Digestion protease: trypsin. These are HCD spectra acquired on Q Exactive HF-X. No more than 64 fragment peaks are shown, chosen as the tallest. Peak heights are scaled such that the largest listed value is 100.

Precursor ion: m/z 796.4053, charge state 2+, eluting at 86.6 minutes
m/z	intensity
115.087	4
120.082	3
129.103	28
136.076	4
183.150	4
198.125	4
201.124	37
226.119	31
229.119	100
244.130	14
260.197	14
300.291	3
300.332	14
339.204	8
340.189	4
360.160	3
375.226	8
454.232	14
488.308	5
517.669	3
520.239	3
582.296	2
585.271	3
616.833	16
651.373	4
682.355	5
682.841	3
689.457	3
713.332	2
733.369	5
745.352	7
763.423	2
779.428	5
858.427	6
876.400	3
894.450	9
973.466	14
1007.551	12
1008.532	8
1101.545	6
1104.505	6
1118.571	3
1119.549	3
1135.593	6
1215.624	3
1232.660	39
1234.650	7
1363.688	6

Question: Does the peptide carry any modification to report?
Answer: The answer is no.

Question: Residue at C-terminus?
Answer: L/I, leucine or isoleucine.

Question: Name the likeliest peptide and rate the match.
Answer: VEMPQLDQYLDKL (99%)

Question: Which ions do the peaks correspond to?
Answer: y2 (260.197); y3 (375.226); y4 (488.308); y5 (651.373); y6 (779.428); y7 (894.450); y8 (1007.551); y9 (1135.593); y10 (1232.660); y10^2 (616.833); y11 (1363.688); y11^2 (682.355); b2 (229.119); b3 (360.160); b5 (585.271); b9 (1104.505); y9-17 (1118.571); y10-17 (1215.624); a2 (201.124); int(PQ-28) (198.125); int(PQ) (226.119); int(DK) (244.130); int(PQL) (339.204); int(PQLD) (454.232); int(LDQY) (520.239); int(PQLDQY) (745.352); immonium Y (136.076)